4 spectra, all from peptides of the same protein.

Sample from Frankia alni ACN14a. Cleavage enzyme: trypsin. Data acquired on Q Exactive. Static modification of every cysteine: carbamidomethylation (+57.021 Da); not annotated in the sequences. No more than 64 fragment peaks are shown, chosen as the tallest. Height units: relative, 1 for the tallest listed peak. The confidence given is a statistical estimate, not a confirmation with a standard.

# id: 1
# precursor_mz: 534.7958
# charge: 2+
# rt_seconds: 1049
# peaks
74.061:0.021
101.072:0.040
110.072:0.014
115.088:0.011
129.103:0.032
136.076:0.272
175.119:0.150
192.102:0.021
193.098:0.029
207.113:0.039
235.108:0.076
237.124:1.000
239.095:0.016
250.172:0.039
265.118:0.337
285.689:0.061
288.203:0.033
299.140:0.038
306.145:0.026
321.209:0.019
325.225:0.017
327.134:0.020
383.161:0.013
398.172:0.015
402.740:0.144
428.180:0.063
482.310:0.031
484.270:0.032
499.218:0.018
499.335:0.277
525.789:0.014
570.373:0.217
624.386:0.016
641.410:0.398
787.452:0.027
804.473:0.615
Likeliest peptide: TYYAAPVKR [0.99]
Fragment annotation: 74.061: a1 | 136.076: imm(Y) | 175.119: y1 | 207.113: internal YA-CO | 235.108: internal YA | 237.124: a2 | 250.172: y4^2 | 265.118: b2 | 285.689: y5^2 | 299.140: internal YY-CO | 306.145: internal YAA | 321.209: y6^2 | 325.225: internal PVK | 327.134: internal YY | 398.172: internal YYA | 402.740: y7^2 | 428.180: b3 | 482.310: y4-NH3 | 484.270: y8^2 | 499.218: b4 | 499.335: y4 | 525.789: precursor-H2O^2 | 570.373: y5 | 624.386: y6-NH3 | 641.410: y6 | 787.452: y7-NH3 | 804.473: y7

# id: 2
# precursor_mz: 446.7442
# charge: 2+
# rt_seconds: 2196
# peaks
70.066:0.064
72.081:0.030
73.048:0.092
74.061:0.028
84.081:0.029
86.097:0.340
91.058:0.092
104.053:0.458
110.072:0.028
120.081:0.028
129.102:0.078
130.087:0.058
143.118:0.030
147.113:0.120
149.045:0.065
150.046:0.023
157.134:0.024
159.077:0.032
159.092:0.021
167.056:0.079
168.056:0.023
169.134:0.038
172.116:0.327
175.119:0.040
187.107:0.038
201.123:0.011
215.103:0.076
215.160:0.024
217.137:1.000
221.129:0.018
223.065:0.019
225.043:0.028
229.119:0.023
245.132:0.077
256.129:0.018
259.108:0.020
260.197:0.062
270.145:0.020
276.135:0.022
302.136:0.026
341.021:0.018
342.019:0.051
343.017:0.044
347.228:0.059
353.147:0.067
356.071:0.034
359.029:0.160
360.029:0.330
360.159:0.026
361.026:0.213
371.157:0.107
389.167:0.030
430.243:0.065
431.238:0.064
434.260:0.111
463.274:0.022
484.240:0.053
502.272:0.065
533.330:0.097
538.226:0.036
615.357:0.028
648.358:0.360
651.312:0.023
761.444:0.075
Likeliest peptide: MIDVSSIK [0.99]
Fragment annotation: 72.081: imm(V) | 84.081: imm(K-NH3) | 86.097: imm(L/I) | 104.053: imm(M) | 129.102: y1-H2O | 130.087: y1-NH3 | 147.113: y1 | 187.107: internal VS | 201.123: internal SI | 215.103: internal DV | 217.137: a2 | 229.119: internal ID | 245.132: b2 | 260.197: y2 | 302.136: internal DVS | 347.228: y3 | 360.159: b3 | 389.167: internal DVSS | 434.260: y4 | 533.330: y5 | 648.358: y6 | 761.444: y7

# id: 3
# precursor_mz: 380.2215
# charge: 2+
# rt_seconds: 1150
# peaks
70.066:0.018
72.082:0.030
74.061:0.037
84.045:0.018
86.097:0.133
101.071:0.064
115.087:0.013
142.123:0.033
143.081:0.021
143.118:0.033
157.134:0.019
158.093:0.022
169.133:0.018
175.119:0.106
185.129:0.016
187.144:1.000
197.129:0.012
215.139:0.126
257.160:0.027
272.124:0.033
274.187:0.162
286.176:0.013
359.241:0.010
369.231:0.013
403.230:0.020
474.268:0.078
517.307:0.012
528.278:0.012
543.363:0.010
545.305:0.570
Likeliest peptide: TIAAEVR [0.99]
Fragment annotation: 72.082: imm(V) | 74.061: a1 | 84.045: imm(E-H2O) | 86.097: imm(L/I) | 115.087: internal AA-CO | 143.081: internal AA | 157.134: internal IA-CO | 158.093: y1-NH3 | 175.119: y1 | 185.129: internal IA | 187.144: a2 | 197.129: b2-H2O | 215.139: b2 | 257.160: y2-NH3 | 272.124: internal AAE | 274.187: y2 | 286.176: b3 | 403.230: y3 | 474.268: y4 | 528.278: y5-NH3 | 545.305: y5

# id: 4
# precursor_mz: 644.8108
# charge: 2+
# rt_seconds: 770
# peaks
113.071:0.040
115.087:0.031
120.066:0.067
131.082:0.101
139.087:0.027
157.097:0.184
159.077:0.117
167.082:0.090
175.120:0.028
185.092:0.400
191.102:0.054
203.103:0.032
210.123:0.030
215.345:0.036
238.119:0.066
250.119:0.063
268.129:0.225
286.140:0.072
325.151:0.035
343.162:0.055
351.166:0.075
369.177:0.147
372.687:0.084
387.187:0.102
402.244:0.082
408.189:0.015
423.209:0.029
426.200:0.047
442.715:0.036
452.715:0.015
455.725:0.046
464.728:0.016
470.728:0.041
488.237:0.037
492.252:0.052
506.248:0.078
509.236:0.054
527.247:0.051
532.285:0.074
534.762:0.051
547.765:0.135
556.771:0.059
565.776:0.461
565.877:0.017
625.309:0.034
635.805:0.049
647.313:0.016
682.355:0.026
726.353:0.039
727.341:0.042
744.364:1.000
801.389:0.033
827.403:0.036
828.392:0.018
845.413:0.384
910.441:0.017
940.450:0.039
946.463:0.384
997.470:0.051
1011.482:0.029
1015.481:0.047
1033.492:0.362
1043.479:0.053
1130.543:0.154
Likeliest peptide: GTPSTTPDRANAT [0.99]
Fragment annotation: 120.066: y1 | 131.082: a2 | 157.097: internal PS-CO | 159.077: b2 | 167.082: internal PS-H2O | 185.092: internal PS | 191.102: y2 | 203.103: internal TT | 238.119: b3-H2O | 268.129: internal TPS-H2O | 286.140: internal TPS | 325.151: b4-H2O | 343.162: b4 | 372.687: y7^2 | 387.187: internal TPST | 423.209: y8^2 | 426.200: b5-H2O | 464.728: y9-H2O^2 | 527.247: b6-H2O | 532.285: y5 | 556.771: y11-H2O^2 | 565.776: y11^2 | 625.309: internal PDRANA | 635.805: precursor-H2O^2 | 647.313: y6 | 726.353: y7-H2O | 727.341: y7-NH3 | 744.364: y7 | 827.403: y8-H2O | 828.392: y8-NH3 | 845.413: y8 | 946.463: y9 | 1015.481: y10-H2O | 1033.492: y10 | 1130.543: y11

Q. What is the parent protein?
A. Oligoribonuclease (orn, Q0RPW6).

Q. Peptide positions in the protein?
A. MIDVSSIK (142-149), TYYAAPVKR (159-167), TIAAEVR (204-210), GTPSTTPDRANAT (244-256).

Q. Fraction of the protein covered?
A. That is 37 of 256 residues, so 14%.